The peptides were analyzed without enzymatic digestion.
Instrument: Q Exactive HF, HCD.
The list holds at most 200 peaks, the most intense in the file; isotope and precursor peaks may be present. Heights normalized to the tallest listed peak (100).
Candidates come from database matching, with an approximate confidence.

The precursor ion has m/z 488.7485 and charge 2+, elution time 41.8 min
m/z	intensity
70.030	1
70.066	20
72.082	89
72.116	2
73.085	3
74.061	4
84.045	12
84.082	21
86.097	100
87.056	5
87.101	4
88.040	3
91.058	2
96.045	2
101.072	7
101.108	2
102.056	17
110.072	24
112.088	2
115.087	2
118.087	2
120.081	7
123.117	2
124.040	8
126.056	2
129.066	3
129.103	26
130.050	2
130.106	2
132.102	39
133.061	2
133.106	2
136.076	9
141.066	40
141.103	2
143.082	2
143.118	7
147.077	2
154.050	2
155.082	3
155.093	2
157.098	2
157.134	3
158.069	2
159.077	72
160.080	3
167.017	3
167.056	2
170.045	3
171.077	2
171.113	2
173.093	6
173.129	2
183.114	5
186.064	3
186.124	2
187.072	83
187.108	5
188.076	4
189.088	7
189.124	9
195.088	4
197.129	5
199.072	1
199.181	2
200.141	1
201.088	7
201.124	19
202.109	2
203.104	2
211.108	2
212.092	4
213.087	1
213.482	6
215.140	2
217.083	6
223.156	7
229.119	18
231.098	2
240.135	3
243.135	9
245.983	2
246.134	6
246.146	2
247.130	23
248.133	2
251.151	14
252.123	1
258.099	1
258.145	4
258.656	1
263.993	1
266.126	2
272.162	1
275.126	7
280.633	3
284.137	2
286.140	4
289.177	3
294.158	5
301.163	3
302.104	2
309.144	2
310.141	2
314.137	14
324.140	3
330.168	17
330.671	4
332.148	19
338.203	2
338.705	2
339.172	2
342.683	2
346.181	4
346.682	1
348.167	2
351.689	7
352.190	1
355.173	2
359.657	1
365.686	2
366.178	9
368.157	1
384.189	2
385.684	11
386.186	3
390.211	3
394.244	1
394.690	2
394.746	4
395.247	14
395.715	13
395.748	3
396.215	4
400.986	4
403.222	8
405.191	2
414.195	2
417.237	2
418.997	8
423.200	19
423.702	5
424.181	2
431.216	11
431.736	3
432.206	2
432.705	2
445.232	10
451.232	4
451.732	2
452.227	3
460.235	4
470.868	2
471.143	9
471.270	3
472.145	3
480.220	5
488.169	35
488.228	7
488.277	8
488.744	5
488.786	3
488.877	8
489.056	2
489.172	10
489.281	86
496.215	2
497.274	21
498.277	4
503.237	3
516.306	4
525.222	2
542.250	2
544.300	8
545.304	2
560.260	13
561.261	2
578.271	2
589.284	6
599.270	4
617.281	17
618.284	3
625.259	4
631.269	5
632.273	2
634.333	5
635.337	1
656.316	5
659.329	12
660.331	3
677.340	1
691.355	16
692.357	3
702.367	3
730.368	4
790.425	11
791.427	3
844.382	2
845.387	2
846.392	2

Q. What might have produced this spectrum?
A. GEVGHHIDL
Estimated probability: 0.99

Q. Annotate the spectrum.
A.
| m/z | ion |
|---|---|
| 72.082 | imm. V |
| 73.085 | imm. V 13C |
| 84.045 | imm. E-H2O |
| 86.097 | imm. L/I |
| 87.101 | imm. L/I 13C |
| 88.040 | imm. D |
| 102.056 | imm. E |
| 110.072 | imm. H |
| 129.103 | internal VG-CO |
| 130.106 | internal VG-CO 13C |
| 132.102 | y(1)+ |
| 133.106 | y(1)+ 13C |
| 157.098 | internal VG |
| 159.077 | a(2)+ |
| 160.080 | a(2)+ 13C |
| 187.072 | b(2)+ |
| 188.076 | b(2)+ 13C |
| 195.088 | internal GH |
| 223.156 | internal HI-CO |
| 229.119 | y(2)-H2O+ |
| 240.135 | y(4)-H2O++ |
| 247.130 | y(2)+ |
| 248.133 | y(2)+ 13C |
| 251.151 | internal HI |
| 258.145 | a(3)+ |
| 275.126 | internal HH |
| 286.140 | b(3)+ |
| 294.158 | internal VGH |
| 309.144 | b(6)++ |
| 332.148 | internal GHH |
| 346.181 | y(6)++ |
| 346.682 | y(6)++ 13C |
| 365.686 | b(7)++ |
| 366.178 | internal HID |
| 395.715 | y(7)++ |
| 396.215 | y(7)++ 13C |
| 414.195 | b(8)-H2O++ |
| 423.200 | b(8)++ |
| 423.702 | b(8)++ 13C |
| 431.216 | internal VGHH |
| 445.232 | internal GHHI |
| 451.232 | y(8)-H2O++ |
| 451.732 | y(8)-H2O++ 13C |
| 452.227 | a(5)+ |
| 460.235 | y(8)++ |
| 480.220 | b(5)+ |
| 488.744 | prec++ |
| 497.274 | y(4)+ |
| 498.277 | y(4)+ 13C |
| 503.237 | internal HHID |
| 589.284 | a(6)+ |
| 599.270 | b(6)-H2O+ |
| 617.281 | b(6)+ |
| 618.284 | b(6)+ 13C |
| 634.333 | y(5)+ |
| 635.337 | y(5)+ 13C |
| 691.355 | y(6)+ |
| 692.357 | y(6)+ 13C |
| 702.367 | a(7)+ |
| 730.368 | b(7)+ |
| 790.425 | y(7)+ |
| 791.427 | y(7)+ 13C |
| 845.387 | b(8)+ |
| 846.392 | b(8)+ 13C |

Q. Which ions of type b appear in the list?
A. b2, b3, b5, b6, b7 and b8.

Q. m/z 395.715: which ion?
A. At m/z 395.715: y(7)++, corresponding to the last 7 residues (VGHHIDL), charge 2+.

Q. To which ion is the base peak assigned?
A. m/z 86.097 is labelled imm. L/I, which refers to the immonium ion of leucine or isoleucine.